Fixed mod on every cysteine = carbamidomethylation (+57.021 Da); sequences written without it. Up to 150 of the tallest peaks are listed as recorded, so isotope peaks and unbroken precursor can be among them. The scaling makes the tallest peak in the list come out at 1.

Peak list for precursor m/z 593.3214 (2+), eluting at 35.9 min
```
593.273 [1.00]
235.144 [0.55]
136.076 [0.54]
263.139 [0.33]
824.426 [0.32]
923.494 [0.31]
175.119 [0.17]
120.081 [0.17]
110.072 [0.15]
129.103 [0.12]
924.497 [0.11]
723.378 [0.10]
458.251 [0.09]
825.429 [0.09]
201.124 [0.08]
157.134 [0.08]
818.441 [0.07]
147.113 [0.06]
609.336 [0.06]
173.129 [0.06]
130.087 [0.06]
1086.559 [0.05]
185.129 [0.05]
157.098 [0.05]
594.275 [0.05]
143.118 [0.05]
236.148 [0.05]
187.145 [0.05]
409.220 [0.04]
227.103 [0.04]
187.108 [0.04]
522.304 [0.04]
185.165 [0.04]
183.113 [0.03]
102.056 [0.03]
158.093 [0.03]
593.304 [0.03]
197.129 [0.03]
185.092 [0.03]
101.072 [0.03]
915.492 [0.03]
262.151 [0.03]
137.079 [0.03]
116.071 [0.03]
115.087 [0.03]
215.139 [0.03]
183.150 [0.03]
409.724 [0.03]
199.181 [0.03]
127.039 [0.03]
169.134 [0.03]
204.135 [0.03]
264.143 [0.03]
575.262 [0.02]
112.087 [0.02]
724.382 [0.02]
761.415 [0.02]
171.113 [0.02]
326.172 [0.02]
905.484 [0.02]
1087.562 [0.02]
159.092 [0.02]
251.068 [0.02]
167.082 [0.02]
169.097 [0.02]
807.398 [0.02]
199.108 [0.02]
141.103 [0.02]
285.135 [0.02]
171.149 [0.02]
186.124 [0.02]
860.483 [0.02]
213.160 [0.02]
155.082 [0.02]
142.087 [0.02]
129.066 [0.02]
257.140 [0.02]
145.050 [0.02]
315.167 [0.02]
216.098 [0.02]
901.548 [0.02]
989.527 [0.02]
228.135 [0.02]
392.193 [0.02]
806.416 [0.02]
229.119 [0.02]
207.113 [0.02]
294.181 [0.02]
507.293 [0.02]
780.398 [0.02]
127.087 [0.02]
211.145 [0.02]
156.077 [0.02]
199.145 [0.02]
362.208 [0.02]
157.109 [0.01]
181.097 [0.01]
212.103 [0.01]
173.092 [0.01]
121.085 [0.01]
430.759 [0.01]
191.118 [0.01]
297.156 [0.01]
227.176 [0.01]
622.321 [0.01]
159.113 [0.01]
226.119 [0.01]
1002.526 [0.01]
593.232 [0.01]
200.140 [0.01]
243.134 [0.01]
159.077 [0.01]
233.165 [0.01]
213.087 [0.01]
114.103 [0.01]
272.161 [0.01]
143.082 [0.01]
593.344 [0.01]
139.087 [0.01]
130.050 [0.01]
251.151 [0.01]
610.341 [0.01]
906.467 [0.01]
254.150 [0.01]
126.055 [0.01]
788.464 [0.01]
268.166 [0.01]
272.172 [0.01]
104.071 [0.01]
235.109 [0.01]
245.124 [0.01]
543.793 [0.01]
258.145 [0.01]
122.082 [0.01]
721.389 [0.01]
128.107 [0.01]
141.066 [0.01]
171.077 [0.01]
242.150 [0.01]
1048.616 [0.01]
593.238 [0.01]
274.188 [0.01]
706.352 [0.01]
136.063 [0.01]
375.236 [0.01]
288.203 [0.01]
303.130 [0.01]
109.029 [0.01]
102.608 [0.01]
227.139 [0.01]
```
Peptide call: VYVTNSLFSR (confidence 99%)
Modified residues: none
Formula: C54H84N14O16
Calculated mass: 1184.6190 Da
Share of listed intensity explained: 50%
Backbone bonds with an ion: 9 of 9
Annotation:
mz,ion
112.087,imm(R-NH3)
120.081,imm(F)
121.085,imm(F) M+1
136.076,imm(Y)
137.079,imm(Y) M+1
157.109,y(1)-H2O
158.093,y(1)-NH3
173.129,internal-VT-CO
175.119,y(1)
183.113,internal-VT-H2O
201.124,internal-VT
207.113,internal-FS-CO
216.098,internal-TN
235.109,internal-FS
235.144,a(2)
236.148,a(2) M+1
262.151,y(2)
263.139,b(2)
264.143,b(2) M+1
297.156,internal-VTN-H2O
303.130,internal-TNS
315.167,internal-VTN
362.208,b(3)
392.193,y(3)-NH3
409.220,y(3)
522.304,y(4)
609.336,y(5)
610.341,y(5) M+1
706.352,y(6)-NH3
723.378,y(6)
724.382,y(6) M+1
806.416,y(7)-H2O
807.398,y(7)-NH3
824.426,y(7)
825.429,y(7) M+1
905.484,y(8)-H2O
906.467,b(8)-H2O
923.494,y(8)
924.497,y(8) M+1
1086.559,y(9)
1087.562,y(9) M+1

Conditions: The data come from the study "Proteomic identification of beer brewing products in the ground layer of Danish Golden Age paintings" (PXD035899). Peptides were generated by digestion with trypsin. The instrument was Q Exactive HF, and the fragmentation method was HCD.